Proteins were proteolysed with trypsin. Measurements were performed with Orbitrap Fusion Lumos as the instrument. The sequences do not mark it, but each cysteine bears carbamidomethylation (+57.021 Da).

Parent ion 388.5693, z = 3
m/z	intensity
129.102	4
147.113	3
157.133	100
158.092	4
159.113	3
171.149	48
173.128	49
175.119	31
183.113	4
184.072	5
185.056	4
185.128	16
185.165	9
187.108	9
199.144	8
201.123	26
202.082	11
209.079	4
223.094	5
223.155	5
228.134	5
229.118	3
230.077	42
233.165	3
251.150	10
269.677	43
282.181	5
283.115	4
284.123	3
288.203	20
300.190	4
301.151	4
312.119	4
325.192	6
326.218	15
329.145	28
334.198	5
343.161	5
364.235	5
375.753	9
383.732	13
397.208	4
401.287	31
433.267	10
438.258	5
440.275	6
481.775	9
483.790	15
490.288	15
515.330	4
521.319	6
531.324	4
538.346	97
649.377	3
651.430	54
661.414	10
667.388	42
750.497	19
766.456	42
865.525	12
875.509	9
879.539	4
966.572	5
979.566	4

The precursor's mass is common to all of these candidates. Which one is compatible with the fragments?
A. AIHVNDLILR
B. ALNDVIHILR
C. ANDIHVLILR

Option B, ALNDVIHILR. b and y ion matches: 6 for A, 14 for B and 5 for C.

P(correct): 99%
Peaks accounted for: 157.133 -> a2, 158.092 -> y1-17, 175.119 -> y1, 185.128 -> b2, 202.082 -> ND-28 internal, 223.155 -> IH-28 internal, 228.134 -> LN internal, 230.077 -> ND internal, 251.150 -> IH internal, 269.677 -> y4^2, 288.203 -> y2, 326.218 -> y5^2, 329.145 -> NDV internal, 343.161 -> LND internal, 364.235 -> IHI internal, 375.753 -> y6^2, 401.287 -> y3, 433.267 -> y7^2, 481.775 -> y8-17^2, 490.288 -> y8^2, 521.319 -> y4-17, 538.346 -> y4, 651.430 -> y5, 750.497 -> y6, 865.525 -> y7, 979.566 -> y8